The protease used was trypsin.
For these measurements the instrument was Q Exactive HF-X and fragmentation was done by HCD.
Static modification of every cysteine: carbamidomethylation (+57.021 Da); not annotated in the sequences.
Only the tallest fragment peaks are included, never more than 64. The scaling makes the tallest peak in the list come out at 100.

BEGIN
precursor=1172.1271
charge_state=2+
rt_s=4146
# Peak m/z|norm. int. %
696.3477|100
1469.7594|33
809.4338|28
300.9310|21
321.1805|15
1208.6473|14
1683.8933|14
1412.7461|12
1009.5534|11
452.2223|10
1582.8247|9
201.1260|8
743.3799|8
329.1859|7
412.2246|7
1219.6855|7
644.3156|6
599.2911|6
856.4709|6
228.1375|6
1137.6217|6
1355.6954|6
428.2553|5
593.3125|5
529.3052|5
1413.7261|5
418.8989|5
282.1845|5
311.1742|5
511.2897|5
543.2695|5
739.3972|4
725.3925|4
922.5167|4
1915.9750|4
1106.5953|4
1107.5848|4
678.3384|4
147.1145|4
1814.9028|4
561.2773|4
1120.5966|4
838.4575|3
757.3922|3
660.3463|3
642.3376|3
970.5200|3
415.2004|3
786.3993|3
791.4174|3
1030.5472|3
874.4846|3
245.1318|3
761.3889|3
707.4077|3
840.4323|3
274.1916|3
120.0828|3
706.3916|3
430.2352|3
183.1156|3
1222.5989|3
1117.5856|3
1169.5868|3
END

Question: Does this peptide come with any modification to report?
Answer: No reportable modification.

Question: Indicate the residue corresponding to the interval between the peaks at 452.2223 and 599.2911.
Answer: The gap is 147.0688, which matches phenylalanine (F), residue mass 147.0684.

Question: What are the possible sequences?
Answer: VTVQTMTLGGFAQSILPFMSSK [0.99]

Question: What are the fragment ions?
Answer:
| m/z | ion |
|---|---|
| 147.11 | y1 |
| 321.18 | y3 |
| 452.22 | y4 |
| 599.29 | y5 |
| 696.35 | y6 |
| 809.43 | y7 |
| 922.52 | y8 |
| 1009.55 | y9 |
| 1137.62 | y10 |
| 1208.65 | y11 |
| 1412.75 | y13 |
| 1469.76 | y14 |
| 1683.89 | y16 |
| 1915.98 | y18 |
| 201.13 | b2 |
| 428.26 | b4 |
| 529.31 | b5 |
| 660.35 | b6 |
| 761.39 | b7 |
| 874.48 | b8 |
| 678.34 | y6-18 |
| 791.42 | y7-18 |
| 1120.60 | y10-17 |
| 183.12 | b2-18 |
| 282.18 | b3-18 |
| 511.29 | b5-18 |
| 642.34 | b6-18 |
| 743.38 | b7-18 |
| 856.47 | b8-18 |
| 970.52 | b10-18 |
| 1117.59 | b11-18 |
| 228.14 | internal VQ |
| 245.13 | internal PF |
| 311.17 | internal TVQ-18 |
| 329.19 | internal TVQ |
| 430.24 | internal TVQT |
| 120.08 | immonium F |

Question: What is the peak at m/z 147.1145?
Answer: m/z 147.1145: y1, the last residue (K), charge 1+.

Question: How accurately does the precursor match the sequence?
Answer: Computed m/z 1172.1080, giving +16.3 ppm error.